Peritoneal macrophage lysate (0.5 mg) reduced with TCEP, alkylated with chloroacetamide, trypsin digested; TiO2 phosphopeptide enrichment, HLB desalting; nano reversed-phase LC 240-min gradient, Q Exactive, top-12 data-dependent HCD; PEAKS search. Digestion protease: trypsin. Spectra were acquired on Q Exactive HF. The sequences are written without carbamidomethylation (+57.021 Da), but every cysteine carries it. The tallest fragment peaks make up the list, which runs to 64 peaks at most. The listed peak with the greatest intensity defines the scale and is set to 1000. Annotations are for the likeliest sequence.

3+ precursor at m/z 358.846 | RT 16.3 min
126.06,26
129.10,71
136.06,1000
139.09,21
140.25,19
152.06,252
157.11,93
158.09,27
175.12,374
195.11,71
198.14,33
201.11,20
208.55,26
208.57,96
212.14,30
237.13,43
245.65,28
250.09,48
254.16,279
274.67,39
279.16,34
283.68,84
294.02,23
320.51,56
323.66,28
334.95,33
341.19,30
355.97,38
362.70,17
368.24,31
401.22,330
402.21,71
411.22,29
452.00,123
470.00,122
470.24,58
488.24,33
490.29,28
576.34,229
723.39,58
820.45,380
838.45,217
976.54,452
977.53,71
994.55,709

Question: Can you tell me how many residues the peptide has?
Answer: A total of 8 residues.

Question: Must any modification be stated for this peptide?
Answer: Yes. Modification(s): phosphorylation on S5.

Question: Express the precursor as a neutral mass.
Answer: From (m/z − 1.00728) × 3 we get 1073.516 Da.

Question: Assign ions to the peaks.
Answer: 175.12 [y1 +R]; 401.22 [y3 +PE]; 201.11 [y3^2+]; 254.16 [b2 +RP]; 157.11 [y1-H2O]; 158.09 [y1-NH3]; 470.24 [y4-H3PO4]; 723.39 [y6-H3PO4]; 820.45 [y7-H3PO4]; 237.13 [b2-NH3]; 490.29 [b4-NH3]; 245.65 [b4-NH3^2+]; 576.34 [b5-H3PO4]

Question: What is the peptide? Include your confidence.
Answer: RPPRS(ph)PER - 99%

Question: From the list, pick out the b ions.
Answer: b2.

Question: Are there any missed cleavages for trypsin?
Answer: Yes; the enzyme missed 1, after R4.

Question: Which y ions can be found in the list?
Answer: y1 and y3.